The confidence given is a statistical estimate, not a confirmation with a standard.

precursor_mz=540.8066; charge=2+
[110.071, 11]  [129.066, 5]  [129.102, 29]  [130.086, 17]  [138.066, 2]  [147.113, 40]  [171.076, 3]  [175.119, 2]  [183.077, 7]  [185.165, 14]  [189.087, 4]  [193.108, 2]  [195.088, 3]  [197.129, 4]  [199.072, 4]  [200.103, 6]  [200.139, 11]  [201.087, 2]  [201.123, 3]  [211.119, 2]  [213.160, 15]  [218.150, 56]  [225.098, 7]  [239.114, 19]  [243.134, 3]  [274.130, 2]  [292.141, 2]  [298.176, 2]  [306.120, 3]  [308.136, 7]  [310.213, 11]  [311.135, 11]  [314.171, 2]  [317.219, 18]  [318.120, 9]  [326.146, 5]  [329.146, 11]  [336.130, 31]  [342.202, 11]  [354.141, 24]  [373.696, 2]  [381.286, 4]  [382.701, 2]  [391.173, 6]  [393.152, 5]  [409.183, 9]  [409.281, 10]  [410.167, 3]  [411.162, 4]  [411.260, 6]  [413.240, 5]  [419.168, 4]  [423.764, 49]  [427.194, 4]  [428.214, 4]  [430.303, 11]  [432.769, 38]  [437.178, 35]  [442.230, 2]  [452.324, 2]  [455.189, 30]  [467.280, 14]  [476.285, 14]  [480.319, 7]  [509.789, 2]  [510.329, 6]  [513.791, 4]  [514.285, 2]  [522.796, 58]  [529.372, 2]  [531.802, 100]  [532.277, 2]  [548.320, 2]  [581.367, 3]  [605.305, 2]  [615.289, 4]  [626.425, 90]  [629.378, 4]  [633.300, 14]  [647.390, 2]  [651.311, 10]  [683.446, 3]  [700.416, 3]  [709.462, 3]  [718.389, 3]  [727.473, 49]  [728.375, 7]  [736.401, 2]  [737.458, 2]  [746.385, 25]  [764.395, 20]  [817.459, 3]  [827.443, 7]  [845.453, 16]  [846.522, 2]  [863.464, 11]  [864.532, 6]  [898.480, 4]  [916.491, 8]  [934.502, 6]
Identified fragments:
mz,ion
147.113,y1+ +K
218.150,y2+ +A
317.219,y3+ +V
430.303,y4+ +L
529.372,y5+ +V
626.425,y6+ +P
727.473,y7+ +T
864.532,y8+ +H
432.769,y8++
476.285,y9++ +S
354.141,b3+ +ESH
455.189,b4+ +T
651.311,b6+ +PV
764.395,b7+ +L
382.701,b7++
863.464,b8+ +V
934.502,b9+ +A
129.102,y1-H2O+
130.086,y1-NH3+
200.139,y2-H2O+
201.123,y2-NH3+
709.462,y7-H2O+
846.522,y8-H2O+
423.764,y8-H2O++
467.280,y9-H2O++
199.072,b2-H2O+
336.130,b3-H2O+
437.178,b4-H2O+
633.300,b6-H2O+
746.385,b7-H2O+
373.696,b7-H2O++
845.453,b8-H2O+
916.491,b9-H2O+
189.087,a2+
326.146,a3+
427.194,a4+
736.401,a7+
531.802,p-H2O++
185.165,int. VL-CO
197.129,int. PV
211.119,int. HT-CO
213.160,int. VL
225.098,int. SH
239.114,int. HT
298.176,int. TPV
310.213,int. PVL
409.281,int. PVLV
411.260,int. TPVL
480.319,int. PVLVA
110.071,imm. H
Sequence: ESHTPVLVAK [99%]
Molecular formula: C48H81N13O15; Precursor mass error: +1.1 ppm; Bonds covered: 9 of 9; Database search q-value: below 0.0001; Organism: Sulfurospirillum multivorans

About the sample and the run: The study covers Sulfurospirillum multivorans and Sulfurospirillum cavolei NBRC 109482. Sample details: material: cells; extract: crude extract, short SDS gel cleanup. The protease used was trypsin. Acquisition: HCD on Orbitrap Fusion.